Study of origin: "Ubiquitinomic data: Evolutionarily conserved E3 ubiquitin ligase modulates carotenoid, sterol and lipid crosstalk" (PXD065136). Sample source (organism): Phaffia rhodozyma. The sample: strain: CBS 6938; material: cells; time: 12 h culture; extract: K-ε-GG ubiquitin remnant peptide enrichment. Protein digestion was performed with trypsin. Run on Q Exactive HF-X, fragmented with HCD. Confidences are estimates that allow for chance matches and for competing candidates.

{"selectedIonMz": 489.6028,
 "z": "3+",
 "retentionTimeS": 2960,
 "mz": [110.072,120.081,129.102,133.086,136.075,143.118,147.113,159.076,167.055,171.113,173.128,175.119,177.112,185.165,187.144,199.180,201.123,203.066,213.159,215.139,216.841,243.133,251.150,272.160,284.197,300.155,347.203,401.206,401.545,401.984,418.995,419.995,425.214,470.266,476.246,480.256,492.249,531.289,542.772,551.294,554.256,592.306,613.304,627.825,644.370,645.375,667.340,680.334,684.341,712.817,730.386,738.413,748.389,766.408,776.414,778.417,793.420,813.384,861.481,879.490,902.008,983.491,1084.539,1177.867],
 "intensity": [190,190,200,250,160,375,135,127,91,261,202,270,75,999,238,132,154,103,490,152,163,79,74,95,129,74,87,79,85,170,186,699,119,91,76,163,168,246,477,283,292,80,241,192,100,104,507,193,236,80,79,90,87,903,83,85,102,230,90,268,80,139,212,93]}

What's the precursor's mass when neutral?
Mass (neutral) 1465.787 Da, computed as (m/z − 1.00728) × 3.

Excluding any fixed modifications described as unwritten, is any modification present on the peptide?
Modifications to report: none.

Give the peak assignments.
175.119 -> y1, 347.203 -> y3, 476.246 -> y4, 613.304 -> y5, 684.341 -> y6, 813.384 -> y7, 983.491 -> y9, 492.249 -> y9(2+), 1084.539 -> y10, 542.772 -> y10(2+), 592.306 -> y11(2+), 627.825 -> y12(2+), 213.159 -> b2, 284.197 -> b3, 185.165 -> a2, 272.160 -> AVT internal, 401.206 -> TGLE internal, 110.072 -> H immonium

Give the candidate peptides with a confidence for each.
* LVAVTGLEAHETAR	firm, 99%
Likely co-fragmented peptide: ADLEAFSAR, charge 2, m/z 490.25; its peaks: 300.155 -> b3, 480.256 -> y4, 551.294 -> y5, 680.334 -> y6, 793.420 -> y7